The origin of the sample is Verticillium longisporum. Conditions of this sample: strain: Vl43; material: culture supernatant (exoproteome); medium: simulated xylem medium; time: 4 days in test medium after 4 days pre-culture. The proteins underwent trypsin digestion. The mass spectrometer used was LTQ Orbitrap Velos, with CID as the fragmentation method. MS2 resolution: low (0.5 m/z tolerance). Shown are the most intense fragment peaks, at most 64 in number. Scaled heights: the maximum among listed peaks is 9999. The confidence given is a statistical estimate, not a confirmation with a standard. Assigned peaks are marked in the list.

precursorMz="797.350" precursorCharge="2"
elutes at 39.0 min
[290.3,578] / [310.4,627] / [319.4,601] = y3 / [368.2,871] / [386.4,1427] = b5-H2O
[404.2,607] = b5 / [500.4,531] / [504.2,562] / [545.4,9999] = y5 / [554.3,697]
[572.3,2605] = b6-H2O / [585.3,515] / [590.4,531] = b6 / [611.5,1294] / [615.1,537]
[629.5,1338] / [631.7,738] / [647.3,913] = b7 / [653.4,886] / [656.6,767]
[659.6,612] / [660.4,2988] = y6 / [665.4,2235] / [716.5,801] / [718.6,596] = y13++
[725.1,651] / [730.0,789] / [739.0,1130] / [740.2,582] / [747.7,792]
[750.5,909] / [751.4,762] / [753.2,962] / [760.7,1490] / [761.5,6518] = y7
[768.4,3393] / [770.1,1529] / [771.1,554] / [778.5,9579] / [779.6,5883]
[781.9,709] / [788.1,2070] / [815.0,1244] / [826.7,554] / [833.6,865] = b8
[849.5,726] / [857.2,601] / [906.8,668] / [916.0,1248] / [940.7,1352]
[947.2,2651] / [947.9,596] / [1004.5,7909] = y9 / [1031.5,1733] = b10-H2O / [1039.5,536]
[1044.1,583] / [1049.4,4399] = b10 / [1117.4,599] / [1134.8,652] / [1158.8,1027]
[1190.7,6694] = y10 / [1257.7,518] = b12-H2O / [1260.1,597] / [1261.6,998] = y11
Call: TGSSAWGWTDPESGR [confident, 99%]
Mods: none
Calculated monoisotopic mass: 1592.6855 Da
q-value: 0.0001
Residues whose order the peaks leave open: T1-G2, P11-E12, S13-R15